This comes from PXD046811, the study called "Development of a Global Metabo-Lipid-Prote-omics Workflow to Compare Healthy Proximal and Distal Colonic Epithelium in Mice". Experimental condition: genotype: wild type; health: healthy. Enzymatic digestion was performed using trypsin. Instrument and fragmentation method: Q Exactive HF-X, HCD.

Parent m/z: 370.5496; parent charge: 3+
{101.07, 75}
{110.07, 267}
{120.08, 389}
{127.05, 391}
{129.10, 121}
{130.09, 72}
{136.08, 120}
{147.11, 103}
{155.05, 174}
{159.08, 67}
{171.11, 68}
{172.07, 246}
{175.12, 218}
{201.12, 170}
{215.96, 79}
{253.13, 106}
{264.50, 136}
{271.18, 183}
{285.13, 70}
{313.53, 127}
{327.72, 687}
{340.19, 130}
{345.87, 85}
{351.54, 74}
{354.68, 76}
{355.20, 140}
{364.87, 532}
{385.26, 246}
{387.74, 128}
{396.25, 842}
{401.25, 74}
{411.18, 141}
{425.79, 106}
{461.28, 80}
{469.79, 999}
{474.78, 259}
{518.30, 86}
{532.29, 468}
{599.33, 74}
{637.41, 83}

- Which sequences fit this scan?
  {"GNFHLRPLR": 0.99}

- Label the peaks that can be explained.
  y7++ at 469.79 | y6++ at 396.25 | y5++ at 327.72 | prec-NH3+++ at 364.87 | imm(F) at 120.08 | imm(H) at 110.07 | y3 at 385.26 | b2 at 172.07 | y1 at 175.12 | y4++ at 271.18 | b2-NH3 at 155.05 | y6+++ at 264.50 | y6-NH3++ at 387.74 | y7+++ at 313.53 | y8-NH3++ at 518.30 | y5-NH3 at 637.41 | y7-NH3++ at 461.28 | b6-NH3++ at 354.68 | y8+++ at 351.54 | internal-FH at 285.13